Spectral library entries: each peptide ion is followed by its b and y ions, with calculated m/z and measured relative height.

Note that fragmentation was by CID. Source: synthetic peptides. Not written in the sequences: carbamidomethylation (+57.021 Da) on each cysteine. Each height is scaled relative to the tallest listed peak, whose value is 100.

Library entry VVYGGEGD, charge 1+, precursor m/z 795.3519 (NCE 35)
1. pk 320.1089 2 [y3]
2. pk 362.2074 3 [b3]
3. pk 377.1303 5 [y4]
4. pk 419.2289 4 [b4]
5. pk 434.1518 17 [y5]
6. pk 476.2504 4 [b5]
7. pk 597.2151 100 [y6]
8. pk 605.2930 46 [b6]
9. pk 662.3144 17 [b7]
10. pk 696.2835 3 [y7]

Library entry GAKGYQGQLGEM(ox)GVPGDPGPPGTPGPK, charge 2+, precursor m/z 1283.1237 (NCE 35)
1. pk 398.2398 4 [y4]
2. pk 653.3617 1 [y7]
3. pk 750.4145 8 [y8]
4. pk 790.3842 2 [b8]
5. pk 888.4352 3 [y19++]
6. pk 903.4683 5 [b9]
7. pk 904.4887 100 [y10]
8. pk 1089.5323 3 [b11]
9. pk 1173.5898 29 [y13]
10. pk 1236.5677 2 [b12]
11. pk 1329.6797 11 [y15]
12. pk 1392.6576 17 [b14]
13. pk 1476.7151 1 [y16]
14. pk 1661.7588 41 [b17]
15. pk 1662.7792 96 [y18]

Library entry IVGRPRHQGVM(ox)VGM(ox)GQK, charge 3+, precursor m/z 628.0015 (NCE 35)
1. pk 702.3881 25 [b13++]
2. pk 775.9058 25 [b14++]
3. pk 804.4165 75 [b15++]
4. pk 868.4458 100 [b16++]

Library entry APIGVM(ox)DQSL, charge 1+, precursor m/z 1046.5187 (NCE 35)
1. pk 339.2027 11 [b4]
2. pk 347.1925 4 [y3]
3. pk 438.2711 26 [b5]
4. pk 462.2195 9 [y4]
5. pk 585.3065 49 [b6]
6. pk 609.2549 39 [y5]
7. pk 700.3334 98 [b7]
8. pk 708.3232 10 [y6]
9. pk 765.3447 36 [y7]
10. pk 828.3920 95 [b8]
11. pk 878.4288 45 [y8]
12. pk 915.4241 100 [b9]
13. pk 975.4816 39 [y9]

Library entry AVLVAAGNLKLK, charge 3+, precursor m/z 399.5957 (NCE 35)
1. pk 171.1128 9 [b2]
2. pk 284.1969 3 [b3]
3. pk 372.2423 2 [y7++]
4. pk 383.2653 2 [b4]
5. pk 407.7609 6 [y8++]
6. pk 457.2951 12 [y9++]
7. pk 513.8372 100 [y10++]

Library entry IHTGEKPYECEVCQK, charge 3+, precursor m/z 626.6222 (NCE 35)
1. pk 251.1503 21 [b2]
2. pk 352.1979 3 [b3]
3. pk 435.2020 2 [y3]
4. pk 534.2704 3 [y4]
5. pk 606.7548 5 [y9++]
6. pk 608.2768 1 [b10++]
7. pk 663.3130 3 [y5]
8. pk 670.8023 4 [y10++]
9. pk 672.7981 1 [b11++]
10. pk 722.3323 2 [b12++]
11. pk 763.8344 18 [y12++]
12. pk 814.3582 100 [y13++]
13. pk 823.3437 4 [y6]
14. pk 866.3769 2 [b14++]
15. pk 952.3863 2 [y7]
16. pk 1212.5023 4 [y9]

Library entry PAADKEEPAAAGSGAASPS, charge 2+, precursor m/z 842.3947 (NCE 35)
1. pk 290.1347 4 [y3]
2. pk 355.1612 4 [b4]
3. pk 483.2562 3 [b5]
4. pk 489.2303 1 [y6]
5. pk 576.2624 2 [y7]
6. pk 598.2831 2 [b13++]
7. pk 612.2988 4 [b6]
8. pk 626.7938 4 [b14++]
9. pk 633.2839 9 [y8]
10. pk 662.3124 9 [b15++]
11. pk 697.8309 13 [b16++]
12. pk 704.3210 12 [y9]
13. pk 741.3414 100 [b7]
14. pk 758.3497 2 [y17++]
15. pk 775.3581 6 [y10]
16. pk 789.8734 4 [b18++]
17. pk 909.4312 12 [b9]
18. pk 943.4479 34 [y12]
19. pk 980.4683 30 [b10]
20. pk 1051.5055 34 [b11]
21. pk 1072.4906 3 [y13]
22. pk 1108.5270 6 [b12]
23. pk 1195.5590 7 [b13]
24. pk 1201.5331 2 [y14]
25. pk 1252.5804 2 [b14]
26. pk 1323.6176 6 [b15]
27. pk 1329.6281 5 [y15]
28. pk 1394.6547 15 [b16]
29. pk 1444.6550 2 [y16]
30. pk 1481.6866 25 [b17]

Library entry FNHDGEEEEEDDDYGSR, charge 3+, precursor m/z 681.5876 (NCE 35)
1. pk 241.6215 6 [y4++]
2. pk 262.1186 7 [b2]
3. pk 319.1725 38 [y3]
4. pk 350.6379 1 [b6++]
5. pk 356.6485 2 [y6++]
6. pk 399.1775 3 [b3]
7. pk 414.1619 5 [y7++]
8. pk 415.1592 6 [b7++]
9. pk 478.6832 6 [y8++]
10. pk 479.6805 20 [b8++]
11. pk 482.2358 44 [y4]
12. pk 514.2045 5 [b4]
13. pk 543.2045 8 [y9++]
14. pk 544.2018 41 [b9++]
15. pk 571.2260 2 [b5]
16. pk 597.2627 32 [y5]
17. pk 607.7258 5 [y10++]
18. pk 608.7231 78 [b10++]
19. pk 666.2366 62 [b11++]
20. pk 672.2471 16 [y11++]
21. pk 700.2686 14 [b6]
22. pk 712.2897 51 [y6]
23. pk 723.7501 40 [b12++]
24. pk 765.2792 2 [y13++]
25. pk 781.2635 48 [b13++]
26. pk 822.7926 1 [y14++]
27. pk 827.3166 100 [y7]
28. pk 829.3111 26 [b7]
29. pk 862.7952 34 [b14++]
30. pk 891.3059 10 [b15++]
31. pk 934.8219 5 [b16++]
32. pk 948.3436 3 [y16++]
33. pk 956.3592 54 [y8]
34. pk 958.3537 32 [b8]
35. pk 1085.4017 14 [y9]
36. pk 1087.3964 21 [b9]
37. pk 1214.4443 2 [y10]
38. pk 1216.4388 4 [b10]
39. pk 1331.4658 1 [b11]

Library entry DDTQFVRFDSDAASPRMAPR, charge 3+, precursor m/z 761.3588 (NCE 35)
1. pk 364.2052 2 [y6++]
2. pk 474.2493 3 [y4]
3. pk 478.7584 100 [y9++]
4. pk 579.7878 20 [y11++]
5. pk 637.3013 1 [y12++]
6. pk 710.8355 13 [y13++]
7. pk 862.4053 2 [b7]
8. pk 904.9136 2 [b16++]
9. pk 956.5095 1 [y9]
10. pk 1005.9523 2 [b18++]
11. pk 1009.4738 1 [b8]
12. pk 1054.4788 3 [b19++]
13. pk 1124.5007 10 [b9]
14. pk 1211.5327 2 [b10]
15. pk 1326.5597 20 [b11]